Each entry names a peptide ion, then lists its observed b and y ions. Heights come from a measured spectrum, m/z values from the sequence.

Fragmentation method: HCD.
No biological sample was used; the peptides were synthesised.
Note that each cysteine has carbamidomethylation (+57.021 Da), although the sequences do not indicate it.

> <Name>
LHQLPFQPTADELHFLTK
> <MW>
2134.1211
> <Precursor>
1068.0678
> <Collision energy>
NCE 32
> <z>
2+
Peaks
- 147.113   300 <y1>
- 248.160   300 <y2>
- 251.150   5801 <b2>
- 361.245   300 <y3>
- 379.209   10000 <b3>
- 492.293   3101 <b4>
- 508.313   900 <y4>
- 645.372   1100 <y5>
- 736.414   200 <b6>
- 758.456   500 <y6>
- 814.415   600 <b14++>
- 822.425   800 <y14++>
- 864.473   800 <b7>
- 878.967   400 <y15++>
- 887.499   1000 <y7>
- 887.949   500 <b15++>
- 995.015   200 <b17++>
- 1002.525   300 <y8>
- 1011.526   400 <y17++>
- 1271.663   3701 <y11>
- 1377.680   200 <b12>
- 1490.764   300 <b13>
- 1546.790   400 <y13>
- 1643.843   6899 <y14>
- 1756.927   1000 <y15>
- 1884.985   300 <y16>
END

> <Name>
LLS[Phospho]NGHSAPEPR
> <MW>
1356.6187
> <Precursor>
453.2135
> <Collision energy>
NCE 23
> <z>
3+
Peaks
- 175.119   400 <y1>
- 227.175   2300 <b2>
- 249.637   1500 <y4++>
- 272.172   4399 <y2>
- 351.652   1300 <b6++>
- 394.174   200 <b3>
- 395.168   1100 <b7++>
- 425.712   1000 <y8++>
- 430.687   1100 <b8++>
- 482.733   800 <y9++>
- 498.267   4199 <y4>
- 543.734   800 <b10++>
- 566.233   10000 <y10++>
- 569.304   1100 <y5>
- 622.775   3501 <y11++>
- 656.336   1801 <y6>
- 702.297   200 <b6>
- 793.395   600 <y7>
END

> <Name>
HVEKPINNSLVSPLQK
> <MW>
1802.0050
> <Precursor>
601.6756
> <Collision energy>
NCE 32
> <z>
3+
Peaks
- 147.113   5454 <y1>
- 237.135   10000 <b2>
- 275.171   1818 <y2>
- 296.166   1136 <b5++>
- 352.708   1818 <b6++>
- 366.177   1818 <b3>
- 388.255   454 <y3>
- 409.730   2046 <b7++>
- 466.751   909 <b8++>
- 485.308   4546 <y4>
- 494.272   2273 <b4>
- 510.267   3635 <b9++>
- 566.809   4092 <b10++>
- 572.340   4546 <y5>
- 616.343   2046 <b11++>
- 655.377   1364 <y12++>
- 659.859   3865 <b12++>
- 671.409   5000 <y6>
- 704.409   2273 <b6>
- 708.386   1136 <b13++>
- 719.425   682 <y13++>
- 764.928   1364 <b14++>
- 783.946   1591 <y14++>
- 818.452   1364 <b7>
- 828.957   454 <b15++>
- 833.480   1136 <y15++>
- 871.525   2046 <y8>
- 932.495   454 <b8>
- 1099.611   909 <y10>
- 1132.611   454 <b10>
- 1231.679   909 <b11>
- 1309.747   454 <y12>
- 1318.711   454 <b12>
END

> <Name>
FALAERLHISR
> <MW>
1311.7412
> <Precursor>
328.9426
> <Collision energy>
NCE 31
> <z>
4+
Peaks
- 175.119   1000 <y1>
- 219.113   200 <b2>
- 256.651   200 <y4++>
- 262.151   800 <y2>
- 327.858   200 <y8+++>
- 365.552   400 <y9+++>
- 375.235   800 <y3>
- 391.243   800 <y6++>
- 455.764   1400 <y7++>
- 491.283   10000 <y8++>
- 512.294   500 <y4>
- 547.825   1700 <y9++>
- 625.378   400 <y5>
END

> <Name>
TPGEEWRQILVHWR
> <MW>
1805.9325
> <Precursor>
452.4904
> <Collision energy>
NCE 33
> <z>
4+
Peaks
- 175.119   4890 <y1>
- 199.108   761 <b2>
- 249.632   4890 <y3++>
- 256.129   326 <b3>
- 299.166   1305 <y4++>
- 355.708   761 <y5++>
- 361.198   5762 <y2>
- 385.172   435 <b4>
- 428.701   326 <b7++>
- 431.916   2500 <y9+++>
- 474.930   544 <y10+++>
- 492.730   544 <b8++>
- 498.257   10000 <y3>
- 517.944   652 <y11+++>
- 536.951   5000 <y12+++>
- 549.272   652 <b9++>
- 554.330   870 <y8++>
- 569.302   3152 <y13+++>
- 597.326   7173 <y4>
- 647.370   3914 <y9++>
- 710.410   3696 <y5>
- 711.891   4565 <y10++>
- 776.413   1740 <y11++>
- 804.923   9131 <y12++>
- 823.494   435 <y6>
- 853.450   217 <y13++>
- 856.395   217 <b7>
- 951.552   435 <y7>
- 984.453   217 <b8>
END

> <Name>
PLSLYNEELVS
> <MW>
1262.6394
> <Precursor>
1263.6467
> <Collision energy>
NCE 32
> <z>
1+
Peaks
- 211.144   1899 <b2>
- 298.176   10000 <b3>
- 411.260   7598 <b4>
- 574.324   4099 <b5>
- 688.366   2300 <b6>
- 817.409   3601 <b7>
- 946.452   5801 <b8>
- 1059.536   3000 <b9>
END

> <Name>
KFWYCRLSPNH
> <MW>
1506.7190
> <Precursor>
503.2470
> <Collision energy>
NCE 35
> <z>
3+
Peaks
- 156.077   10000 <y1>
- 270.120   400 <y2>
- 276.171   300 <b2>
- 367.172   1000 <y3>
- 454.204   300 <y4>
- 462.250   200 <b3>
- 523.745   400 <y8++>
- 616.785   1500 <y9++>
- 625.313   200 <b4>
- 676.832   300 <b10++>
- 690.319   1200 <y10++>
- 883.420   500 <y7>
- 1046.484   900 <y8>
END